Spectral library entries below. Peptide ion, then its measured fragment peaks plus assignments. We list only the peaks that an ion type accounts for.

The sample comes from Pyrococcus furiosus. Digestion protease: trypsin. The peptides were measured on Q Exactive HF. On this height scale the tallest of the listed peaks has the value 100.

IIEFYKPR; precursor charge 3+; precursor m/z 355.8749
112.0877 8 immonium R-NH3
120.0810 52 immonium F
136.0761 54 immonium Y
158.0925 6 y1-NH3
175.1190 28 y1
199.1802 37 a2
227.1761 5 b2
255.1456 23 y2-NH3
272.1720 99 y2
277.1182 9 int EF
282.1697 6 y4++
383.2409 5 y3-NH3
400.2663 56 y3
411.2188 50 y6-H2O++
420.2259 6 y6++
563.3304 94 y4
710.3991 100 y5
821.4246 6 y6-H2O
839.4439 48 y6
ID confidence: secure

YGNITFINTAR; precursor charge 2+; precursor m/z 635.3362
120.0806 6 immonium F
136.0760 98 immonium Y
175.1201 12 y1
221.0921 29 b2
249.1224 6 int TF
461.2459 19 y4
574.3298 33 y5
721.3992 46 y6
822.4488 100 y7
1106.5941 12 y10
ID confidence: secure